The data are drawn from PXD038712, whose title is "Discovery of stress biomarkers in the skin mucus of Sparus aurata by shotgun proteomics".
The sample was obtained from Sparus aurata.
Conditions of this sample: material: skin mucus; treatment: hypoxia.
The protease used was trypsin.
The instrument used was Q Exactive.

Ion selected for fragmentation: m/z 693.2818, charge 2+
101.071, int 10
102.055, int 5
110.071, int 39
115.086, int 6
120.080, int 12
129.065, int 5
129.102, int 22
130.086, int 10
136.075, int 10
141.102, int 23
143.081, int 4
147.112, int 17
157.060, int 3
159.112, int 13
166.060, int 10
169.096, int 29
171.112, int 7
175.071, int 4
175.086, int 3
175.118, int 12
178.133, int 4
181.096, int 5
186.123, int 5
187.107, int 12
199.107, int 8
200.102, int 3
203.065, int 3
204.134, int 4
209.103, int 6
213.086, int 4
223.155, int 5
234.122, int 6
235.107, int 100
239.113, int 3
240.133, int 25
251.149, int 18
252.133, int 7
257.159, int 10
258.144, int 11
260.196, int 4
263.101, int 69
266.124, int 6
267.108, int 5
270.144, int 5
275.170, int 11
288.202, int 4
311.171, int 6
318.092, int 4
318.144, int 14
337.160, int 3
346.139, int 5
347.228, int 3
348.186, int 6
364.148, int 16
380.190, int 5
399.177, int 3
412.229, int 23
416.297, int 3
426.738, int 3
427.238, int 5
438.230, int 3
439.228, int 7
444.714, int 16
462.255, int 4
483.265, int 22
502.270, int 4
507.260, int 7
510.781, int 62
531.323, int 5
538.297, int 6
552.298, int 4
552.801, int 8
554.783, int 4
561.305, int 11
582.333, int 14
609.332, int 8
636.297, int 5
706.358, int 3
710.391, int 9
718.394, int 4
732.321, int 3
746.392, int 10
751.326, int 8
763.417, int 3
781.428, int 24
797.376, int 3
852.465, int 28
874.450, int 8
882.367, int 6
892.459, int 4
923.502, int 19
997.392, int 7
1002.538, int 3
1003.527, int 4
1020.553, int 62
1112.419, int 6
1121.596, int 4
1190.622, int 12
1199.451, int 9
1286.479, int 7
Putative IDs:
1. VSSDDMDEC(cam)SLK - highly likely, 90%
Backbone bonds with an ion: 11 of 11 | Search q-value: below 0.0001 | Protein match: MALT paracaspase 1 (malt1, A0A671UHD1) | Protein positions: 49-60 | Protein's organism: Sparus aurata | Precursor neutral mass: 1384.549 Da
Labelled peaks: 169.096 is b2-H2O; 129.102 is y1-H2O; 147.112 is y1; 159.112 is a2; 187.107 is b2; 130.086 is y1-NH3; 1199.451 is y10; 751.326 is y6; 1286.479 is y11; 997.392 is y8; 507.260 is y4; 1112.419 is y9; 882.367 is y7; 102.055 is imm E; 636.297 is y5; 260.196 is y2; 347.228 is y3